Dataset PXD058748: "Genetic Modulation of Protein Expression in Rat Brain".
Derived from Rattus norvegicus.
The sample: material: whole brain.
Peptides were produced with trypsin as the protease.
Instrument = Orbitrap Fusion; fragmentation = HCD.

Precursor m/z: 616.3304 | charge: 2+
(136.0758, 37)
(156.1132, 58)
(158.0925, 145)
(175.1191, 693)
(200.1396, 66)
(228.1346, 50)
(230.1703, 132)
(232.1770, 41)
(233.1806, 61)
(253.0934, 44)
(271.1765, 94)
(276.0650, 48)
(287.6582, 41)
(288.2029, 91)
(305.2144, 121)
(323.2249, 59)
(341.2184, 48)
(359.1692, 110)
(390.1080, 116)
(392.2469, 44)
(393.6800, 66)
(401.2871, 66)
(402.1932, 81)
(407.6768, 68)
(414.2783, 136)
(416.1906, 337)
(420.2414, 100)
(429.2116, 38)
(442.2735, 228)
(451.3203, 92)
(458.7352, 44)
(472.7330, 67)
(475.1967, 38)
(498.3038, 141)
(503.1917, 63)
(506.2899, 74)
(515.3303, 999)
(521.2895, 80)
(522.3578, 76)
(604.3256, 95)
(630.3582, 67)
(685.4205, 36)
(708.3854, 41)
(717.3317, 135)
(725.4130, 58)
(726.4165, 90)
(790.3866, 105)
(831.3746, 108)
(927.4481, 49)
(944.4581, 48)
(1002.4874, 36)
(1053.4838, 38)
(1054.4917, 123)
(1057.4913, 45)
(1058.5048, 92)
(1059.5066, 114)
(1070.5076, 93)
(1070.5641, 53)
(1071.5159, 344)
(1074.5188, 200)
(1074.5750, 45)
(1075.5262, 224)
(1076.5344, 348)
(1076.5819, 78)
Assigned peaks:
y1	175.12
y2	288.20
y3	401.29
y4	515.33
y5	630.36
y6	790.39
b1	442.27
b3	717.33
b4	831.37
b4^2	416.19
b5	944.46
b5^2	472.73
y1-17	158.09
y2-17	271.18
y4-17	498.30
b4-17^2	407.68
a1	414.28
int NL-28	200.14
int NL	228.13
int C(+57.02)D	276.07
int NLL	341.22
int C(+57.02)DN	390.11
int C(+57.02)DNL	503.19
whole tag	305.21
Sequence: (+304.21)-HC(+57.02)DNLLR
Est. probability: 0.99
Competing matches: none found
Formula: C45[13C]7H87N15[15N]2O15S | Intensity explained: 53% | Bonds covered: 6 of 6 | Residues the ladder does not order: none